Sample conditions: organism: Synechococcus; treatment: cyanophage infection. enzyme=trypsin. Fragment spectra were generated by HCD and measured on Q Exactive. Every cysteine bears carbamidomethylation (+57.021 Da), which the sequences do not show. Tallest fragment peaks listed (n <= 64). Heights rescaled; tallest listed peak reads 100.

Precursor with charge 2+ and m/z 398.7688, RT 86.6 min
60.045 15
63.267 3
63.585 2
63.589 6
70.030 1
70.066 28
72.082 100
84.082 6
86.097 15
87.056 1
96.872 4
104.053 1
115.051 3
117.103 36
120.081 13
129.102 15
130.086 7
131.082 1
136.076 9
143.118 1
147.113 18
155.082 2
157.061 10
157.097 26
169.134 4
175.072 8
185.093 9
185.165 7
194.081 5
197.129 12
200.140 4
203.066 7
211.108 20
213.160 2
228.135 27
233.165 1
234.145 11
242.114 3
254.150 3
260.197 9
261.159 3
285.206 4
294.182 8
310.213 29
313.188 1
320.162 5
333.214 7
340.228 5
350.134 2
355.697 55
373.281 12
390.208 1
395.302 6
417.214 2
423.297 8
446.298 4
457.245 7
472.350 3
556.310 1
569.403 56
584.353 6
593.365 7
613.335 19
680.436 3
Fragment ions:
mz,ion
70.07,imm. P
72.08,imm. V
84.08,imm. K-NH3
86.10,imm. L/I
129.10,y1-H2O
130.09,y1-NH3
147.11,y1
169.13,internal PV-CO
185.17,internal VL-CO
197.13,internal PV
200.14,a2
211.11,b2-NH3
213.16,internal VL
228.14,b2
260.20,y2
285.21,y5++
310.21,internal PVL
373.28,y3
423.30,internal PVLI
472.35,y4
569.40,y5
680.44,y6-NH3
Sequences that fit:
1. VQPVLIK (almost certain, 98%)
Molecular formula: C38H69N9O9
Monoisotopic mass: 795.5218 Da
Bond coverage: 5 of 6
Precursor neutral mass: 795.523 Da
Residues the ladder does not order: V1-Q2
Likely co-fragmented peptide: SPGVYFK [z=2] - b2 185.09, b3 242.11, y2 294.18, y3 457.25, y4 556.31, y5 613.34